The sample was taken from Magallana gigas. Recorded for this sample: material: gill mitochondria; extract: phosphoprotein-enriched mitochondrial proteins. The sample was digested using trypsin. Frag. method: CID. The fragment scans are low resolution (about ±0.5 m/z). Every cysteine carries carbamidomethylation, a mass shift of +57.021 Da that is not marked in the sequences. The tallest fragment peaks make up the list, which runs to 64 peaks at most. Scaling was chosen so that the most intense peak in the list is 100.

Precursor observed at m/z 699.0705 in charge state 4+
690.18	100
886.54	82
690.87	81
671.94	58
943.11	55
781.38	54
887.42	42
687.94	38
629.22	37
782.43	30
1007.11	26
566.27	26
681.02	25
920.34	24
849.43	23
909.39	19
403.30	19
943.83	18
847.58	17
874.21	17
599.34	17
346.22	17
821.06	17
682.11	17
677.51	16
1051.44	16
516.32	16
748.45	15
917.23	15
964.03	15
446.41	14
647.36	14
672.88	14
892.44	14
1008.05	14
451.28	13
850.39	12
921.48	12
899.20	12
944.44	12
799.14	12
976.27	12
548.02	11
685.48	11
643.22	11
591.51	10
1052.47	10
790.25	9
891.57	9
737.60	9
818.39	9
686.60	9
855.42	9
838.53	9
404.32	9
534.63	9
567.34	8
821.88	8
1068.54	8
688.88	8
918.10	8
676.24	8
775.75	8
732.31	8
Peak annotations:
m/z 451.28: y3
m/z 566.27: y4
m/z 781.38: y6
m/z 909.39: y7
m/z 799.14: y13(2+)
m/z 899.20: y15(2+)
m/z 1068.54: b8
m/z 599.34: b9(2+)
m/z 821.06: b13(2+)
m/z 886.54: b14(2+)
m/z 943.11: b15(2+)
m/z 629.22: b15(3+)
m/z 1007.11: b16(2+)
m/z 671.94: b16(3+)
m/z 1051.44: b8-17
m/z 567.34: y4 M+1
m/z 782.43: y6 M+1
m/z 1052.47: b8-17 M+1
Proposed sequence: CQIHE[+14.0157]EWAEGKEEMLQSQDYLR
Reliability: 60%
Competing matches: CQIHEE[+14.0157]WAEGKEEMLQSQDYLR, probability 20%
Source protein: Alpha-actinin, sarcomeric (CGI_10003110, K1RH58)
Protein positions: 392-413
Taxon: Magallana gigas
Observed mass: 2792.253 Da